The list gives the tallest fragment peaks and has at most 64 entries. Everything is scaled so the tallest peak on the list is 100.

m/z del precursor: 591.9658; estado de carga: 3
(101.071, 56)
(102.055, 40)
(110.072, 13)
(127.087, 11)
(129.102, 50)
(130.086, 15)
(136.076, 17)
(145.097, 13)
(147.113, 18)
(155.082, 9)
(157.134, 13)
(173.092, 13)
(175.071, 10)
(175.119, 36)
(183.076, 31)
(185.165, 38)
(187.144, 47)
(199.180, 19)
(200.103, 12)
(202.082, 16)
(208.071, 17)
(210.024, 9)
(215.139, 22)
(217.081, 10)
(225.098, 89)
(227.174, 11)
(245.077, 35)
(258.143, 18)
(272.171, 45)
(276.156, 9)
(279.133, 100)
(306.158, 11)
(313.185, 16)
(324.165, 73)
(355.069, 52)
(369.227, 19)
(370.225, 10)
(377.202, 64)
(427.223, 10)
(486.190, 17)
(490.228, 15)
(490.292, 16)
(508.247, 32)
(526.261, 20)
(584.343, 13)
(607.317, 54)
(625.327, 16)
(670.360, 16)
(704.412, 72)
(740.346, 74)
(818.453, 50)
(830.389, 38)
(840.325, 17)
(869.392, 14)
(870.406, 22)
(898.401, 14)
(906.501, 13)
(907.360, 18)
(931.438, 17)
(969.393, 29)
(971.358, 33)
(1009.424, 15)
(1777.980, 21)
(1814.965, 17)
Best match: SHVTTVDESNITLTEK, 99%
PTMs: none; Elemental formula: C74H124N20O30; Explained intensity: 43%; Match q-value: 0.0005; Measured neutral mass: 1772.876 Da; Order taken from the database: S1-H2, I11-T12
Ions assigned:
(101.071, 56) "unknown"
(102.055, 40) "immonium E"
(110.072, 13) "immonium H"
(127.087, 11) "unknown"
(129.102, 50) "y1-H2O"
(130.086, 15) "y1-NH3"
(136.076, 17) "unknown"
(145.097, 13) "unknown"
(147.113, 18) "y1"
(155.082, 9) "unknown"
(157.134, 13) "unknown"
(173.092, 13) "unknown"
(175.071, 10) "unknown"
(175.119, 36) "unknown"
(183.076, 31) "unknown"
(185.165, 38) "unknown"
(187.144, 47) "unknown"
(199.180, 19) "unknown"
(200.103, 12) "unknown"
(202.082, 16) "unknown"
(208.071, 17) "unknown"
(210.024, 9) "unknown"
(215.139, 22) "unknown"
(217.081, 10) "unknown"
(225.098, 89) "b2"
(227.174, 11) "unknown"
(245.077, 35) "unknown"
(258.143, 18) "y2-H2O"
(272.171, 45) "unknown"
(276.156, 9) "y2"
(279.133, 100) "unknown"
(306.158, 11) "b3-H2O"
(313.185, 16) "unknown"
(324.165, 73) "b3"
(355.069, 52) "unknown"
(369.227, 19) "unknown"
(370.225, 10) "unknown"
(377.202, 64) "y3"
(427.223, 10) "unknown"
(486.190, 17) "unknown"
(490.228, 15) "unknown"
(490.292, 16) "y4"
(508.247, 32) "b5-H2O"
(526.261, 20) "b5"
(584.343, 13) "unknown"
(607.317, 54) "b6-H2O"
(625.327, 16) "b6"
(670.360, 16) "unknown"
(704.412, 72) "y6"
(740.346, 74) "b7"
(818.453, 50) "y7"
(830.389, 38) "unknown"
(840.325, 17) "unknown"
(869.392, 14) "b8"
(870.406, 22) "unknown"
(898.401, 14) "unknown"
(906.501, 13) "unknown"
(907.360, 18) "unknown"
(931.438, 17) "unknown"
(969.393, 29) "unknown"
(971.358, 33) "unknown"
(1009.424, 15) "unknown"
(1777.980, 21) "unknown"
(1814.965, 17) "unknown"

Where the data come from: In terms of species, the sample is from Drosophila melanogaster. Sperm in LDS buffer with reducing agent, 1D SDS-PAGE, in-gel trypsin digestion; nano C18 EASY-spray column, 120 min acetonitrile gradient; Q Exactive, data-dependent Top 20 MS/MS. Conditions of this sample: strain: w1118; material: sperm from seminal vesicles; time: 7 days old; medium: cornmeal medium. The protease used was trypsin. Data acquired on Q Exactive.